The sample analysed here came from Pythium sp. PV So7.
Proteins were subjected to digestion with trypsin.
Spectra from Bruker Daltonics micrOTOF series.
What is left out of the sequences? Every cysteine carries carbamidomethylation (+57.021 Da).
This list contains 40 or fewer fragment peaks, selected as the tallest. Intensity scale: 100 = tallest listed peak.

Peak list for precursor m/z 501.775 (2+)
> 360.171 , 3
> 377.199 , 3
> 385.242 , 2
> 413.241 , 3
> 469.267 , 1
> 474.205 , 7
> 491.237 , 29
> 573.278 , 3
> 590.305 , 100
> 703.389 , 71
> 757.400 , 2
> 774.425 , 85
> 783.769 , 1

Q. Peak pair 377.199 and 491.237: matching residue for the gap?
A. The spacing of 114.038 matches asparagine (N), whose residue mass is 114.043.

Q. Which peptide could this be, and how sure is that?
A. DLAIVNAMR (prob. 0.99)

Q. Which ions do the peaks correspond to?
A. 377.199 y3+, 491.237 y4+, 590.305 y5+, 703.389 y6+, 774.425 y7+, 413.241 b4+, 360.171 y3-NH3+, 573.278 y5-NH3+, 757.400 y7-NH3+, 385.242 a4+

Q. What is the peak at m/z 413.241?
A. That peak, m/z 413.241, is b4+: the first 4 residues (DLAI), charge 1+.

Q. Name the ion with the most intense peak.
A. At m/z 590.305 the ion is y5+, which denotes the last 5 residues (VNAMR), charge 1+.

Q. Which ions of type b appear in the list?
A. b4.

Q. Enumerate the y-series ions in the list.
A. y3, y4, y5, y6 and y7.